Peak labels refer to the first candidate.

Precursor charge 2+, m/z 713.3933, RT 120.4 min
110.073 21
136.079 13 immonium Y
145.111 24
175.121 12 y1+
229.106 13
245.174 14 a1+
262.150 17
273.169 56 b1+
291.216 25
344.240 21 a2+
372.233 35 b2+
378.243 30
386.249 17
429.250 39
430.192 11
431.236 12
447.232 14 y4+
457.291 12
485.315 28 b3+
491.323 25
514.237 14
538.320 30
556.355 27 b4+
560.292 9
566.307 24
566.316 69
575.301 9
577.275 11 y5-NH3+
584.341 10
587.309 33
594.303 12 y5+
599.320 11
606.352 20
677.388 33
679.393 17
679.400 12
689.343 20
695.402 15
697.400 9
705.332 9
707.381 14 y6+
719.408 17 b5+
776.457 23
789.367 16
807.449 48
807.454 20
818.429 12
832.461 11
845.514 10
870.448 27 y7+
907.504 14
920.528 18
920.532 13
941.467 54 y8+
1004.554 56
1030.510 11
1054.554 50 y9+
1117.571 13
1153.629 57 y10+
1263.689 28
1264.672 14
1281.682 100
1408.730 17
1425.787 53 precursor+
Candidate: (itraq4)-QVLAYLFSGQR
Confidence: 0.99
Matched intensity: 34%
Backbone bonds with an ion: 8 of 10
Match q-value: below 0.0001
Precursor neutral mass: 1424.772 Da

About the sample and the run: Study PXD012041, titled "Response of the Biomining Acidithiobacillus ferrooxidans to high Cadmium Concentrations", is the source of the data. The sample originates from Acidithiobacillus ferrooxidans ATCC 53993. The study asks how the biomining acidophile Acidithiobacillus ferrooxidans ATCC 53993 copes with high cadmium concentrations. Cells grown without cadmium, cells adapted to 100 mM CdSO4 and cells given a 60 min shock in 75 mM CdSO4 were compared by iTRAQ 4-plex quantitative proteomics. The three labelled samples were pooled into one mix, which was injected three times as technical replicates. Sample conditions: strain: ATCC 53993; material: cells; itraq mix: control (114), adapted to 100 mM CdSO4 (115), 60 min shock in 75 mM CdSO4 (116). The digest was prepared with trypsin. Run on TripleTOF 5600.